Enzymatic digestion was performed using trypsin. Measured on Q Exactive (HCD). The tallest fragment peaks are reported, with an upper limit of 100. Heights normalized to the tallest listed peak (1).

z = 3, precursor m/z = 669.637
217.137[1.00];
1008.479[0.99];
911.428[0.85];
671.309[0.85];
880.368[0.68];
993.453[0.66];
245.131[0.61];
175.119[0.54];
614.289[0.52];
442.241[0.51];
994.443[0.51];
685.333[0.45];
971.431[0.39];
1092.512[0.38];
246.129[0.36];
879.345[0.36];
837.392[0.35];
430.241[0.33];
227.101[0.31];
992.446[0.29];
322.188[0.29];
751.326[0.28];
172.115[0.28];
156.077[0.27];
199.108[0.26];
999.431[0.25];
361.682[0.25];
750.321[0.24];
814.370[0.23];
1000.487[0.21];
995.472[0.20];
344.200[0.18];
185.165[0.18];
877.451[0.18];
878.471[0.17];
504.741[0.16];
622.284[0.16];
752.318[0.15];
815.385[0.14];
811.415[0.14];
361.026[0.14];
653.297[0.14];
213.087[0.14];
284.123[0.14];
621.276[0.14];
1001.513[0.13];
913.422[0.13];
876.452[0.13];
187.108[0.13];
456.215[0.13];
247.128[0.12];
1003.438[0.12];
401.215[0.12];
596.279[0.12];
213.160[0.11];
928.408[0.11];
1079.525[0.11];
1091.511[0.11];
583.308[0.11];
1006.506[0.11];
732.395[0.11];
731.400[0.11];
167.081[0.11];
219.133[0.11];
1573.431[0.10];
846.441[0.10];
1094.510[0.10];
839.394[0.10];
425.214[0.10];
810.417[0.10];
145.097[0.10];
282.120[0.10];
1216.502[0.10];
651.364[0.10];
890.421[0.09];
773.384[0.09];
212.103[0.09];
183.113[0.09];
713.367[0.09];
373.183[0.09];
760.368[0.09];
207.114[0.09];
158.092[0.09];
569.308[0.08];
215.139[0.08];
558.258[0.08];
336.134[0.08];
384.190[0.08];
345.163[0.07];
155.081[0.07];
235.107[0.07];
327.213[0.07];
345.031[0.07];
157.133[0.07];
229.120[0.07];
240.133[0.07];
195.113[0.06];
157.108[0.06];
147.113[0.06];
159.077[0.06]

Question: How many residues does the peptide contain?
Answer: Residue count: 18.

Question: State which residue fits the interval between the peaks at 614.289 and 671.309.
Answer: Observed difference: 57.020. Matching residue: glycine (G). Residue mass: 57.021.

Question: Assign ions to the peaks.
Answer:
- 175.119: y1
- 322.188: y2
- 685.333: y5
- 814.370: y6
- 911.428: y7
- 456.215: y7++
- 1008.479: y8
- 504.741: y8++
- 1079.525: y9
- 327.213: b3
- 442.241: b4
- 614.289: b6
- 671.309: b7
- 928.408: b9
- 999.431: b10
- 157.108: y1-H2O
- 158.092: y1-NH3
- 425.214: b4-NH3
- 596.279: b6-H2O
- 653.297: b7-H2O
- 751.326: b8-NH3
- 971.431: a10
- 558.258: int PPEYA

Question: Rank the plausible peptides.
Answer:
1) RVAN[+0.9840]GDGPC[+57.0215]APPEYAEFR (confidence 98%)

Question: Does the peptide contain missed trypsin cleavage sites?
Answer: The number of missed sites is 1: after R1.

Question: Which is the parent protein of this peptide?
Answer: Protein phosphatase 2C homolog 2 (MMYC01_210129, A0A175VP19), residues 311 to 328.